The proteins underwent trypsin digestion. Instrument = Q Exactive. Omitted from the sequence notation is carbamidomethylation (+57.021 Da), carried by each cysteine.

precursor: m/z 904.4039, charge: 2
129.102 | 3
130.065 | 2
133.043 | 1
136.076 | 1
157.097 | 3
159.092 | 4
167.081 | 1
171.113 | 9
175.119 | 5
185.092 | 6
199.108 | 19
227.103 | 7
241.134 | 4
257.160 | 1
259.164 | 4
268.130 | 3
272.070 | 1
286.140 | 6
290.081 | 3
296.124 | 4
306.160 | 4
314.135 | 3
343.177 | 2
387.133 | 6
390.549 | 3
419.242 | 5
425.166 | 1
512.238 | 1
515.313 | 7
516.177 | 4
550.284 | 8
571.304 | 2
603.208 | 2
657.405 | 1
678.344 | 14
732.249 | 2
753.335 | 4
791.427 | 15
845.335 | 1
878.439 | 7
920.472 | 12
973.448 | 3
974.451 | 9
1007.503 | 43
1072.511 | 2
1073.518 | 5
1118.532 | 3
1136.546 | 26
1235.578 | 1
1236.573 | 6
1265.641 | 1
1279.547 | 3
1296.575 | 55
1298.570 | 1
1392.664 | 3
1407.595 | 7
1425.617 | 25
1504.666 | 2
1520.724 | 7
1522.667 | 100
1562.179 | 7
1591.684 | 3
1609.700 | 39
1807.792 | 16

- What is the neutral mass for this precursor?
  First m/z − 1.00728, then × 2: 1806.793 Da.

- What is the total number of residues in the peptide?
  It contains 15 residues.

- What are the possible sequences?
  TPSPECESEIQMLMR
Confidence: firm
Runners-up: -

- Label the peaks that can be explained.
  175.119: y1 | 306.160: y2 | 419.242: y3 | 550.284: y4 | 678.344: y5 | 791.427: y6 | 920.472: y7 | 1007.503: y8 | 1136.546: y9 | 1296.575: y10 | 1425.617: y11 | 1522.667: y12 | 1609.700: y13 | 199.108: b2 | 286.140: b3 | 512.238: b5 | 1118.532: y9-H2O | 1279.547: y10-NH3 | 1407.595: y11-H2O | 1504.666: y12-H2O | 1591.684: y13-H2O | 268.130: b3-H2O | 171.113: a2 | 1807.792: precursor | 157.097: int PS-CO | 167.081: int PS-H2O | 185.092: int PS | 227.103: int PE | 272.070: int EC-H2O | 290.081: int EC | 296.124: int SPE-H2O | 314.135: int SPE | 387.133: int PEC | 516.177: int PECE | 603.208: int PECES | 732.249: int PECESE | 133.043: C(cam) immonium

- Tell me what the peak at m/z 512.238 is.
  That peak, m/z 512.238, is b5: the first 5 residues (TPSPE), charge 1+.

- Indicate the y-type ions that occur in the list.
  y1, y2, y3, y4, y5, y6, y7, y8, y9, y10, y11, y12 and y13.